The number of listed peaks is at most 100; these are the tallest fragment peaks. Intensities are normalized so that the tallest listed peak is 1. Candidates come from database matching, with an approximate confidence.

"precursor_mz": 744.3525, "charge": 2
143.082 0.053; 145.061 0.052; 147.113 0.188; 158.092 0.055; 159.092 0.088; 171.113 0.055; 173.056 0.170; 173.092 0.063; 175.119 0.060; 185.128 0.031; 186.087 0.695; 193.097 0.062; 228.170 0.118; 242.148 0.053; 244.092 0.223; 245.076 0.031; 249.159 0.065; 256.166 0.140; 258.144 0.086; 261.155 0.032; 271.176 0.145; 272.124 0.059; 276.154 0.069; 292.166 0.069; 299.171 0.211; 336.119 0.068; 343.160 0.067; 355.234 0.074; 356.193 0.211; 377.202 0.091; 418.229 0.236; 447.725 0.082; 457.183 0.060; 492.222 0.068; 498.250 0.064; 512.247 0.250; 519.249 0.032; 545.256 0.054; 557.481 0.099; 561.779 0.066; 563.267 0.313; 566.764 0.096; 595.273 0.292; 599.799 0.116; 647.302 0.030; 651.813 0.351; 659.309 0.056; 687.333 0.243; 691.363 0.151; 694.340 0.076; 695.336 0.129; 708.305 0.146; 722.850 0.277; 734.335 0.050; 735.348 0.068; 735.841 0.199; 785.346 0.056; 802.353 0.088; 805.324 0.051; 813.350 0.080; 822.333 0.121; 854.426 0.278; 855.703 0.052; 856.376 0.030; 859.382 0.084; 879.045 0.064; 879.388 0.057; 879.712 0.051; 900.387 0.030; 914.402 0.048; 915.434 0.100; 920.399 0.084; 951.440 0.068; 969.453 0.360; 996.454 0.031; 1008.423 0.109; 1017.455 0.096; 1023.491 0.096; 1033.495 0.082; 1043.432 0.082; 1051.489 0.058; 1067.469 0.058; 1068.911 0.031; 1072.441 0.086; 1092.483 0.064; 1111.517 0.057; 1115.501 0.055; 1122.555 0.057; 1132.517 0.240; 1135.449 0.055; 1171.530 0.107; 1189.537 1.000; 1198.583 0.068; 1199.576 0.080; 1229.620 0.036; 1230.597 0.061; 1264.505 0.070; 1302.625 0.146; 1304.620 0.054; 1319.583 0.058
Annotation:
y1 +K	147.113
y2 +E	276.154
y3 +T	377.202
y5 +GE	563.267
y6 +K	691.363
y7 +Y	854.426
y8 +D	969.453
y9 +Y	1132.517
y9++	566.764
y10 +G	1189.537
y10++	595.273
y11 +L	1302.625
y11++	651.813
y12++ +A	687.333
b2 +[Carbamyl]-AA	186.087
b3 +L	299.171
b4 +G	356.193
y2-H2O	258.144
y5-H2O	545.256
y8-H2O	951.440
y10-H2O	1171.530
a2	158.092
a3	271.176
parent-H2O++	735.348
parent-NH3++	735.841
internal LG	171.113
internal AL	185.128
internal ALG	242.148
internal YK	292.166
internal GYD	336.119
Sequence: [Carbamyl]-AALGYDYKGETEK
Confidence: confident
Competing matches: none found
Monoisotopic mass: 1486.6940 Da; Share of listed intensity explained: 52%; From protein: Hematopoietic lineage cell-specific protein (HCLS1, P14317); Organism: Homo sapiens; Measured neutral mass: 1486.690 Da

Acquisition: Sample origin: Homo sapiens. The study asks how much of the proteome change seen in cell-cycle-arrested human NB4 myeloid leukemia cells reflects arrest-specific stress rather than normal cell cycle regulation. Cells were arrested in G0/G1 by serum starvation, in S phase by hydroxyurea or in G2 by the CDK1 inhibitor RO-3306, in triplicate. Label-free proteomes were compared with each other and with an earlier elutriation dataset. The digesting enzyme was trypsin. Fragment ions were generated by HCD.